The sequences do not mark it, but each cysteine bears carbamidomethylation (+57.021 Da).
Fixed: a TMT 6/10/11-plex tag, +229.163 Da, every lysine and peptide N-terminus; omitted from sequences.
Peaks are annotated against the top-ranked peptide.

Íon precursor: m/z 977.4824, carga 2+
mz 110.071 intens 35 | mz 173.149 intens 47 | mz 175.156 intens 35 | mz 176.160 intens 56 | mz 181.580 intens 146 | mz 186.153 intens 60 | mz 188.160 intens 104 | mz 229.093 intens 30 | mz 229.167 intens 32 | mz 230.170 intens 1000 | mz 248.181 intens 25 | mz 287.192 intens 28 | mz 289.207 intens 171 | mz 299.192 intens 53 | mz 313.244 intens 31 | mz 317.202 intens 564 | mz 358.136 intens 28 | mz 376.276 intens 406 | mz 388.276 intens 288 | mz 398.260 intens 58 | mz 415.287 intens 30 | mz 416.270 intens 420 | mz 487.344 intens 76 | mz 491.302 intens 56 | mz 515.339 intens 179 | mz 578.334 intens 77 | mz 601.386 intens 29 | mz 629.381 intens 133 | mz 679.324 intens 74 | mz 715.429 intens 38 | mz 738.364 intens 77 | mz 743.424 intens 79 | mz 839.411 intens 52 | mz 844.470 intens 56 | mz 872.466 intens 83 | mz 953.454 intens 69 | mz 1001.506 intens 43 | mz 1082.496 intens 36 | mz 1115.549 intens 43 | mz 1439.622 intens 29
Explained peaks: y1 +K (376.28), y2 +D (491.30), y3 +S (578.33), y4 +C (738.36), y5 +T (839.41), y6 +N (953.45), y7 +E (1082.50), y10 +NNE (1439.62), b1 +S (317.20), b2 +V (416.27), b3 +V (515.34), b4 +N (629.38), b5 +N (743.42), b6 +E (872.47), b7 +E (1001.51), b8 +N (1115.55), b2-H2O (398.26), a1 (289.21), a2 (388.28), a3 (487.34), a4 (601.39), a5 (715.43), a6 (844.47), internal NN (229.09), internal NNE (358.14), tag ion (230.17)
Best match: SVVNNEENTCSDK
Confidence: very high, 99%
PTMs: only the fixed ones | Explained intensity: 84% | From protein: Aminopeptidase N (M1AAP, O96935) | Neutral mass: 1952.950 Da | Specificity: one end was not made by the enzyme | Residues whose order the peaks leave open: none

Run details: This sample is of Plasmodium falciparum 3D7 origin. Sample details: strain: 3D7 DiCre PP7-HA:loxP; material: schizonts (saponin-lysed parasite pellet); medium: RPMI 1640 with Albumax II in human erythrocytes; extract: SMOAC phosphopeptide enrichment, basic reversed-phase fractionation; tmt channels: vehicle (DMSO) vs rapamycin-induced PP7 disruption, 5 each; fraction: fraction 4. Peptides were produced with trypsin as the protease. MS/MS on Orbitrap Eclipse, fragmentation by HCD.